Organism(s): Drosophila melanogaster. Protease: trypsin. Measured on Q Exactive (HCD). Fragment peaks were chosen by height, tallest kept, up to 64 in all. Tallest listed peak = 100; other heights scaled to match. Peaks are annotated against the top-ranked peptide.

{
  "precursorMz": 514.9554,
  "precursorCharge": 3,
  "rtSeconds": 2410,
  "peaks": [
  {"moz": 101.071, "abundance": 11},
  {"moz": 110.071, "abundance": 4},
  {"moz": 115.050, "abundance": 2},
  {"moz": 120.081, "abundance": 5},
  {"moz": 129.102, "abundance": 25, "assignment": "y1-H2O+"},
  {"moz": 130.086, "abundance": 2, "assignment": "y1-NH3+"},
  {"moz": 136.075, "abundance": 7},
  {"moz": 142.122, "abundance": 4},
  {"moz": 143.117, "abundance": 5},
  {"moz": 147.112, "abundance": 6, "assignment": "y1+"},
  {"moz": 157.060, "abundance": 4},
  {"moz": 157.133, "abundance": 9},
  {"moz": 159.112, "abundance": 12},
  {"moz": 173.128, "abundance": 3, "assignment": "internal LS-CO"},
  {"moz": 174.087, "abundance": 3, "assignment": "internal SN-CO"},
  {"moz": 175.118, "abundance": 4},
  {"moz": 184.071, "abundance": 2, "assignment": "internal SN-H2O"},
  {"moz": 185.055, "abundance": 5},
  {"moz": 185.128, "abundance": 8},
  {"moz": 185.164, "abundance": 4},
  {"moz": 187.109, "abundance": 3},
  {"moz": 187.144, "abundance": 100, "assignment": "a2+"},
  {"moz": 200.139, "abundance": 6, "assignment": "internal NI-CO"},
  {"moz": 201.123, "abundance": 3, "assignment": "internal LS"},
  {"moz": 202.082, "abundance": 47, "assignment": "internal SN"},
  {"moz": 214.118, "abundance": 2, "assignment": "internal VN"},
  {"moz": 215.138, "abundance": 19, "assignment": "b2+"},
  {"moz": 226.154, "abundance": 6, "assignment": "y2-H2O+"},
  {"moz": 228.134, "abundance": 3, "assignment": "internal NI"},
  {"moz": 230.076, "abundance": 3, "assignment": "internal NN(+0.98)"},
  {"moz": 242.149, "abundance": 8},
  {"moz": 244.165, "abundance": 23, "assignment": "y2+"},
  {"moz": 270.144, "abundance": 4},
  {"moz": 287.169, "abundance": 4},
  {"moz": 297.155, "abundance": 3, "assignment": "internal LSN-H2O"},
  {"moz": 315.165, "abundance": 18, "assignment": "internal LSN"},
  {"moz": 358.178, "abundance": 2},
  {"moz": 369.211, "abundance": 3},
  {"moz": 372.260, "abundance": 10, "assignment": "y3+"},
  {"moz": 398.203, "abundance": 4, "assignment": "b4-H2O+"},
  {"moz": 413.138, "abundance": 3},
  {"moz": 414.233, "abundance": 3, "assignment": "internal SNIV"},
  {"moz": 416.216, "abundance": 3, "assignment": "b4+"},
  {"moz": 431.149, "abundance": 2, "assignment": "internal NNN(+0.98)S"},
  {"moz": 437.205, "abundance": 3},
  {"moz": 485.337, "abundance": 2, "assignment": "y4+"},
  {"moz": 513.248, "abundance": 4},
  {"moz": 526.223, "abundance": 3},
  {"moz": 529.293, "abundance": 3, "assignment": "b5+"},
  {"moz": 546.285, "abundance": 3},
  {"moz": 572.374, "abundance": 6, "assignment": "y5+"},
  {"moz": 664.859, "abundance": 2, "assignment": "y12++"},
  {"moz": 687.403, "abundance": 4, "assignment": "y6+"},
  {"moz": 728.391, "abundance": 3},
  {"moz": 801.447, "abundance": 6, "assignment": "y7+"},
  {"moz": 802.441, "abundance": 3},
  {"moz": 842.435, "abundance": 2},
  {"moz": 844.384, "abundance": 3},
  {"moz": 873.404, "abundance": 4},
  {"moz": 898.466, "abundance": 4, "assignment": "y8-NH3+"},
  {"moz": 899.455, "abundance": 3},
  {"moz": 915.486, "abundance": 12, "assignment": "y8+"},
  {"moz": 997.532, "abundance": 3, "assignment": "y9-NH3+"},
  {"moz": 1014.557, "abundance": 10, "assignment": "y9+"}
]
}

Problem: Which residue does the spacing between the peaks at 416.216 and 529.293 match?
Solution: Difference 113.077, in line with leucine or isoleucine (L/I) (residue mass 113.084).

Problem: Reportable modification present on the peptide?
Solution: Yes. To be listed: deamidation on N9.

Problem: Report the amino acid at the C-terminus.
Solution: The residue is lysine (K).

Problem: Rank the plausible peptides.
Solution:
- TLSNIVNNN(+0.98)SIKPK (prob. 95%)

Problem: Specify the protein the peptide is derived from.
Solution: Epidermal growth factor receptor pathway substrate clone 15, isoform A (Eps-15, Q9W111), residues 1036 to 1049.